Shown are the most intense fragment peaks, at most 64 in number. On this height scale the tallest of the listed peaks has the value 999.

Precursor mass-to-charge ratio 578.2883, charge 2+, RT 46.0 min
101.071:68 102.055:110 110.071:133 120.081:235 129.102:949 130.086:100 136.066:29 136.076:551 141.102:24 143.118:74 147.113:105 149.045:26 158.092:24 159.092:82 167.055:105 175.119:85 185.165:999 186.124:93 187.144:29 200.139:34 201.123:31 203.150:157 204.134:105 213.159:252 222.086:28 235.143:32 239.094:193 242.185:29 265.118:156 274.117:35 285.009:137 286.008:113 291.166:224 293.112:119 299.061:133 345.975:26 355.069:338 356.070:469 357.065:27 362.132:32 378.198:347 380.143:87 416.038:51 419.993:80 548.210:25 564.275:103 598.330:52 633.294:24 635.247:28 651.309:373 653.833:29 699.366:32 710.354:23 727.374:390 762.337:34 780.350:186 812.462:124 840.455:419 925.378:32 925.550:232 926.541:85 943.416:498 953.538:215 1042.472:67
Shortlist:
1. LVYESWSSGK (99%)
PTMs: none
Calculated mass: 1154.5608 Da
Explained intensity: 55%
Bonds covered: 8 of 9
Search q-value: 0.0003
Measured neutral mass: 1154.562 Da
Stretches of unproven order: L1-V2
Interpreted peaks: 102.055 = E immonium; 129.102 = y1-H2O; 130.086 = y1-NH3; 136.076 = Y immonium; 147.113 = y1; 159.092 = W immonium; 185.165 = a2; 186.124 = y2-H2O; 204.134 = y2; 213.159 = b2; 265.118 = internal YE-CO; 274.117 = internal SW; 291.166 = y3; 293.112 = internal YE; 362.132 = internal YES-H2O; 378.198 = y4; 380.143 = internal YES; 564.275 = y5; 633.294 = y6-H2O; 651.309 = y6; 762.337 = y7-H2O; 780.350 = y7; 943.416 = y8

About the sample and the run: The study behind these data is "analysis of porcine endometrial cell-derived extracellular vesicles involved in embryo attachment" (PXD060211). The material is from Sus scrofa domesticus. The study asks how hormone treatment of primary porcine endometrial cells changes the protein cargo of their secreted extracellular vesicles and their effect on embryo attachment. Vesicles from untreated cells and from cells treated with diestrus-like estradiol plus progesterone were compared by proteomics, with three biological replicates per group. Proteolysis was carried out with trypsin. Instrument | Q Exactive.